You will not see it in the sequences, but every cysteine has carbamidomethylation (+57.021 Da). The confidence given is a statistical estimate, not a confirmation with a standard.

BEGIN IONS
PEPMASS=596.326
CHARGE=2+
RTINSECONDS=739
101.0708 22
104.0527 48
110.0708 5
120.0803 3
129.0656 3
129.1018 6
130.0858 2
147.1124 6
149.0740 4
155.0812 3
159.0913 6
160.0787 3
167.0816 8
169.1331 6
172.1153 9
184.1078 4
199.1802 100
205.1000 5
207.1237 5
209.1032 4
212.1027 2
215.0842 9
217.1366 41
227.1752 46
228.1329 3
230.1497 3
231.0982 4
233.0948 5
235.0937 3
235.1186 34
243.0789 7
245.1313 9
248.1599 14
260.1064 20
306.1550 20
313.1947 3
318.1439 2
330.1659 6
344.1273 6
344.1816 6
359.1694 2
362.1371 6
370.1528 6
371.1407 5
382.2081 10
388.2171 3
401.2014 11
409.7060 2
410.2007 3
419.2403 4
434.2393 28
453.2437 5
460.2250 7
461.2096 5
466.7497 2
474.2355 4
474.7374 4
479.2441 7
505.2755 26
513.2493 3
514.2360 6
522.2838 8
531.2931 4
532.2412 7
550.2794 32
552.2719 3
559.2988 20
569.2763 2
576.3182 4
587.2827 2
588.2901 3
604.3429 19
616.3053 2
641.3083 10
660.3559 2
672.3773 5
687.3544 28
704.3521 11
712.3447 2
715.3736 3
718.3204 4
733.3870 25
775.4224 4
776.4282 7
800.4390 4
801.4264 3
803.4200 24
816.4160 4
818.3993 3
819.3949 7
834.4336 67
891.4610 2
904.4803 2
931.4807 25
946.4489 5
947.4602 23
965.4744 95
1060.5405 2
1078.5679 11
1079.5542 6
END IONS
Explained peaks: 147.1124 (y1), 248.1599 (y2), 434.2393 (y3), 505.2755 (y4), 604.3429 (y5), 733.3870 (y6), 834.4336 (y7), 965.4744 (y8), 1078.5679 (y9), 227.1752 (b2), 129.1018 (y1-H2O), 130.0858 (y1-NH3), 230.1497 (y2-H2O), 715.3736 (y6-H2O), 816.4160 (y7-H2O), 947.4602 (y8-H2O), 474.2355 (y8-H2O 2+), 1060.5405 (y9-H2O), 199.1802 (a2), 205.1000 (int(MT-CO)), 215.0842 (int(MT-H2O)), 217.1366 (int(LM-CO)), 231.0982 (int(TE)), 233.0948 (int(MT)), 245.1313 (int(LM)), 330.1659 (int(TEV)), 344.1273 (int(MTE-H2O)), 359.1694 (int(AWT)), 362.1371 (int(MTE)), 401.2014 (int(TEVA)), 104.0527 (imm M), 159.0913 (imm W), 474.7374 (y8-H2O 2+ 13C)
Call: LLMTEVAWTK
Est. probability: 0.99
Modified residues: none
Calculated mass: 1190.6369 Da
Bond coverage: 9 of 9
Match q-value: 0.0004
Precursor neutral mass: 1190.637 Da
Order not fixed by the main ion series: none

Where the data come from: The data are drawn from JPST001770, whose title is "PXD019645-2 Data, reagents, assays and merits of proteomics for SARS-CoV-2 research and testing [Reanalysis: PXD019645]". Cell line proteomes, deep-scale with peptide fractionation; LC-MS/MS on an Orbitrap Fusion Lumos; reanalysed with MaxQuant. The protease here was trypsin. Instrument: Orbitrap Fusion Lumos.